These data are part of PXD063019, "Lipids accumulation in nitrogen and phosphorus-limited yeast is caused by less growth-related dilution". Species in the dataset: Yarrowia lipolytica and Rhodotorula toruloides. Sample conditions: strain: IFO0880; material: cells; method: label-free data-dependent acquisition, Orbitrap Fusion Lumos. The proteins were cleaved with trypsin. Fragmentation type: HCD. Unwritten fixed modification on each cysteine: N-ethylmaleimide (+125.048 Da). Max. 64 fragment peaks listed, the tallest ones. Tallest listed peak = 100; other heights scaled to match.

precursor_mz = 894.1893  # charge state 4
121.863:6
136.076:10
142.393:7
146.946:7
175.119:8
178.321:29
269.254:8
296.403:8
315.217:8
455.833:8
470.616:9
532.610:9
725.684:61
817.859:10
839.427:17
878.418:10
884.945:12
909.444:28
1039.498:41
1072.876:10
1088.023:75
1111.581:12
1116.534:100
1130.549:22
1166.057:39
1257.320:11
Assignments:
- 175.119: y_1 +R
- 1111.581: y_9
- 909.444: y_15^2
- 1039.498: y_17^2 +PY
- 1088.023: y_18^2 +P
- 725.684: y_18^3
- 1116.534: y_19^2 +G
- 1166.057: y_20^2 +V
- 839.427: b_8
- 1130.549: b_10 +YQ
- 136.076: Y immonium
First choice: TLNDPQVAYQLVGPPYPYTETDAHGWSELRR
Confidence: probable
Mods: none; Molecular formula: C161H237N43O50; Monoisotopic mass: 3572.7324 Da; Bond coverage: 9 of 30; Neutral mass: 3572.728 Da